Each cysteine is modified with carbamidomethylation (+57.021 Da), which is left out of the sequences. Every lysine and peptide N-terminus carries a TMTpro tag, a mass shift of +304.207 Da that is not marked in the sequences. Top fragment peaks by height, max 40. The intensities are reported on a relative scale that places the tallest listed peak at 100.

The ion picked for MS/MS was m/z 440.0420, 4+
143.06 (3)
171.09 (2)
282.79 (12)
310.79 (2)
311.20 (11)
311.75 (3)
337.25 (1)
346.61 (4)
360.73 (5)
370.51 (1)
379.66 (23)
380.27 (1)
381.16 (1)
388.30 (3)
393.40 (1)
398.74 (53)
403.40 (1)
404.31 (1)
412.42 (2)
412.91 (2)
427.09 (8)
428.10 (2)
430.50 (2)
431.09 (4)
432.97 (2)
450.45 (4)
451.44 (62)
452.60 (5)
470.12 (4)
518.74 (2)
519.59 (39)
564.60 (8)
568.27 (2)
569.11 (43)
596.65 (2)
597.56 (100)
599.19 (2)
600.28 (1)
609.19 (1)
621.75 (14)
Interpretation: SKGGVVGIK
Match confidence: 0.99
Modifications: only the fixed ones | Formula: C61[13C]21H144N14[15N]6O20 | Theoretical neutral mass: 1756.1392 Da | Mass error: -0.2 ppm | Share of listed intensity explained: 68% | Measured neutral mass: 1756.139 Da | Residues whose order the peaks leave open: S1-G4
Explained peaks:
597.56	b7^2
451.44	y1
569.11	b6^2
519.59	b5^2
621.75	y3
282.79	y2^2
311.20	y3^2
564.60	y2
452.60	y1 isotope
470.12	b4^2

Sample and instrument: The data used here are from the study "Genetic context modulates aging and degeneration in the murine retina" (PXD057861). This sample is of Mus musculus origin. The digestion used trypsin. Precursors were fragmented using CID; instrument: Orbitrap Eclipse. Fragment tolerance: 0.5 m/z.